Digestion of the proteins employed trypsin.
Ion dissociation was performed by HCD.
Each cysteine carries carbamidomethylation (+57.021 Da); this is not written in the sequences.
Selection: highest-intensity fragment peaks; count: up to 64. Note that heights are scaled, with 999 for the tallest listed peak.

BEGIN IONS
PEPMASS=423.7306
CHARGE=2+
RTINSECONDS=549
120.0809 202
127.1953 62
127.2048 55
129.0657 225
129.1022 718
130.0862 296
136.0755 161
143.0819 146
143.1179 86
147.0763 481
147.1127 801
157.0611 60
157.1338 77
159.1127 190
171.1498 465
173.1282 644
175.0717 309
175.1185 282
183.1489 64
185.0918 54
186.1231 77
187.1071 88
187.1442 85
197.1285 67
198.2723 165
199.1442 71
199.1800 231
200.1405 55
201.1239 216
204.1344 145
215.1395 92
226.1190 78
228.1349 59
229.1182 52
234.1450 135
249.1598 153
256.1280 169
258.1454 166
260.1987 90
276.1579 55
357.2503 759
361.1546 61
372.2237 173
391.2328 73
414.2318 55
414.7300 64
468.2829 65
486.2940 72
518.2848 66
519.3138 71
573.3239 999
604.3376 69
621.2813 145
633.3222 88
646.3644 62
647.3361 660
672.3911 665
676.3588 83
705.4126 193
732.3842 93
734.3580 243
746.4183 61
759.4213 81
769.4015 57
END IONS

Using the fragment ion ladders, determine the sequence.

Taking the precursor at m/z 423.7306 with its charge of 2+, we get a neutral mass of 845.447 Da.

y ions in order from the C-terminus, measured from water plus a proton (19.018):
y1 147.1127: +128.0949 = K
y2 260.1987: +113.0860 = L/I
y3 357.2503: +97.0516 = P
y4 486.2940: +129.0437 = E
y5 573.3239: +87.0299 = S
y6 672.3911: +99.0672 = V
y7 759.4213: +87.0302 = S
Spacing between the final y ion and MH+: 87.03 = S

The spectrum is assigned to SSVSEPLK, calculated mass 845.449 Da. These steps cannot tell L from I.

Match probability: 99%
Explained peaks:
129.1022	y1-H2O
130.0862	y1-NH3
147.0763	a2
147.1127	y1
157.0611	b2-H2O
175.0717	b2
256.1280	b3-H2O
260.1987	y2
357.2503	y3
414.7300	p-H2O++
468.2829	y4-H2O
486.2940	y4
573.3239	y5
672.3911	y6
759.4213	y7